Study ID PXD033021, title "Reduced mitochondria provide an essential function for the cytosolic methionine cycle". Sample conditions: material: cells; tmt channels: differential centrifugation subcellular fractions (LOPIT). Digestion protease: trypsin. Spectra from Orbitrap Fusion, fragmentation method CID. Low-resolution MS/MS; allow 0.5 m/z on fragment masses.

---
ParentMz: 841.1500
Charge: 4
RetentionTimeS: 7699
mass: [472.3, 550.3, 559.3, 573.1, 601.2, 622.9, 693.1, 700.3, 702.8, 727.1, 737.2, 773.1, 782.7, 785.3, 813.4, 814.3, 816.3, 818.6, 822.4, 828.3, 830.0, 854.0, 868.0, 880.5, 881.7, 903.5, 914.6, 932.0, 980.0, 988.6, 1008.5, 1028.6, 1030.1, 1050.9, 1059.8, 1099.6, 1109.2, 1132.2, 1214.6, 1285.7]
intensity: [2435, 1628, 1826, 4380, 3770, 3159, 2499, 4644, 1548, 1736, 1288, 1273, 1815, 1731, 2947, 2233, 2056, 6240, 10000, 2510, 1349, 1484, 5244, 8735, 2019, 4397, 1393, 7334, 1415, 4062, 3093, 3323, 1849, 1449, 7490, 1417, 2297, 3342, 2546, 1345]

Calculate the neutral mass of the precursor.
3360.571 Da, where the mass equals 4 times (m/z − 1.00728).

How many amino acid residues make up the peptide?
The peptide is 27 residues long.

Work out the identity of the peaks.
472.3: y3; 550.3: y9++; 601.2: y4; 622.9: b8++; 700.3: y5; 702.8: b9++; 813.4: y6; 818.6: b11++; 828.3: y22+++; 868.0: b12++; 880.5: b5; 903.5: b13++; 932.0: b14++; 988.6: b15++; 1008.5: b6; 1028.6: y8; 1030.1: b16-H2O++; 1059.8: y19++; 1099.6: y9; 1109.2: y20++; 1132.2: b18++; 1214.6: y10; 1285.7: y11

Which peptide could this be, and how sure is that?
* [+229.1629]-MYQIDQHVC[+57.0215]C[+57.0215]AVAGITADANTLVEHC[+57.0215]R - confident, 99%

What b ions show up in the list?
b5, b6, b8, b9, b11, b12, b13, b14, b15 and b18.

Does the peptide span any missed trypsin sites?
None were missed.

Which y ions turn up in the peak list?
y3, y4, y5, y6, y8, y9, y10, y11, y19, y20 and y22.

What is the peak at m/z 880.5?
mz=880.5; ion=b5; description=the first 5 residues (MYQID), charge 1+